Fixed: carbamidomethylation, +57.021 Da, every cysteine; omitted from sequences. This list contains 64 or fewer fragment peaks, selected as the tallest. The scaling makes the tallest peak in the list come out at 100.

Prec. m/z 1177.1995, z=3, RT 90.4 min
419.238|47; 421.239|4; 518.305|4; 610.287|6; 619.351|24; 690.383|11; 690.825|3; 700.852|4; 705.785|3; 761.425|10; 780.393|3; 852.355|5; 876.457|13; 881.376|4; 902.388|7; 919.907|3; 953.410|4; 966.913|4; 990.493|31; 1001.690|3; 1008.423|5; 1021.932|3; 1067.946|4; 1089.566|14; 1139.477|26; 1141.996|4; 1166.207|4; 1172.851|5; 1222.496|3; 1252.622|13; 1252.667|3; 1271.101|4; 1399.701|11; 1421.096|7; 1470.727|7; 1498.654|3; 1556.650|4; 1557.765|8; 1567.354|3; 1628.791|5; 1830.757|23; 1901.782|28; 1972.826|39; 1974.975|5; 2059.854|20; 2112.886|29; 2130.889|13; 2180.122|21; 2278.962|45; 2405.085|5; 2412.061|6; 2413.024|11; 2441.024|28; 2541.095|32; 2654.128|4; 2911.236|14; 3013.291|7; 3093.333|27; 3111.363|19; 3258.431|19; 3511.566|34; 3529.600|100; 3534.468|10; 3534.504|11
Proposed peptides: {"AFYLDTYHNPWM[+15.9949]M[+15.9949]GAAASAFYVNDAATVFPR": "very high"}
Monoisotopic mass: 3528.5907 Da
Error: -4.0 ppm
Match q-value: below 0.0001
Neutral mass: 3528.577 Da
Residues the ladder does not order: A1-D5, T6-N9, P10-A15, P30-R31
Matched peaks: 419.238 -> y3, 1972.826 -> b17, 990.493 -> y9, 2112.886 -> b19-H2O, 2441.024 -> b21, 1901.782 -> b16, 3093.333 -> b28-H2O, 1139.477 -> b20++, 619.351 -> y5, 1830.757 -> b15, 2059.854 -> b18, 3111.363 -> b28, 3258.431 -> b29, 2911.236 -> b26, 1089.566 -> y10, 1252.622 -> y11, 876.457 -> y8, 2130.889 -> b19, 690.383 -> y6, 1399.701 -> y12, 2413.024 -> a21, 761.425 -> y7, 1557.765 -> y14, 1470.727 -> y13, 610.287 -> b5, 2405.085 -> y22, 1628.791 -> y15, 2654.128 -> b23, 518.305 -> y4

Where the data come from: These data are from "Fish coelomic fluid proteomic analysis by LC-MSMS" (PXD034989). Proteolytic enzyme: trypsin. MS instrument: timsTOF Pro.